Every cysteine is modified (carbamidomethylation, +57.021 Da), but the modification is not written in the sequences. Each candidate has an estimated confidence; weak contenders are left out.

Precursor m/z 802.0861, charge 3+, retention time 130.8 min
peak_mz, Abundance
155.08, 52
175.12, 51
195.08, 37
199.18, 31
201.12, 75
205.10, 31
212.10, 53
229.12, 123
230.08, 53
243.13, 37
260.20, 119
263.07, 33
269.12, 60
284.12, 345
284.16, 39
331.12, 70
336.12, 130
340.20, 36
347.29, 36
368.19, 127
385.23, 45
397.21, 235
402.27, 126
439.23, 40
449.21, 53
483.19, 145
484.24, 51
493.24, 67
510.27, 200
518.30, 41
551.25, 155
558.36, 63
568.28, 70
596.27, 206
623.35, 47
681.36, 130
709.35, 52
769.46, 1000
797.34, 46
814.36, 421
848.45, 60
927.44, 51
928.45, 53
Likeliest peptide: FGYDLIPGELSTNDIPNGVAAIK
Confidence in the match: probable, 90%
Mods: none | Precursor mass error: +1.8 ppm | Intensity explained: 69% | From protein: Fucoxanthin-chlorophyll a-c binding protein, plastid (Lhcf11, B8BVI1) | Protein positions: 88-110 | Stretches of unproven order: F1-G2, Y3-D4, P7-I15, P16-N17, G18-V19, I22-K23
Marked peaks: 205.10: b_2, 260.20: y_2, 269.12: internal-PNG, 284.12: internal-PGE, 331.12: internal-TND, 336.12: internal-GYD, 368.19: internal-PNGV, 385.23: y_8^2+, 397.21: internal-IPGE, 402.27: y_4, 439.23: internal-PNGVA, 449.21: internal-GYDL, 483.19: b_4, 484.24: internal-PGELS, 510.27: internal-PNGVAA, 558.36: y_6, 568.28: a_5, 596.27: b_5, 681.36: a_6, 709.35: b_6, 769.46: y_8, 848.45: y_17^2+

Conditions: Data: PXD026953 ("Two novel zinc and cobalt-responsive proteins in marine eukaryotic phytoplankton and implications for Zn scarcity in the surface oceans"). The sample: organism: Thalassiosira pseudonana; strain: CCMP1335; material: whole cells; treatment: cobalt added (no zinc); time: log phase; medium: EDTA-buffered trace metal seawater medium. The protease here was trypsin. Acquisition instrument: Q Exactive.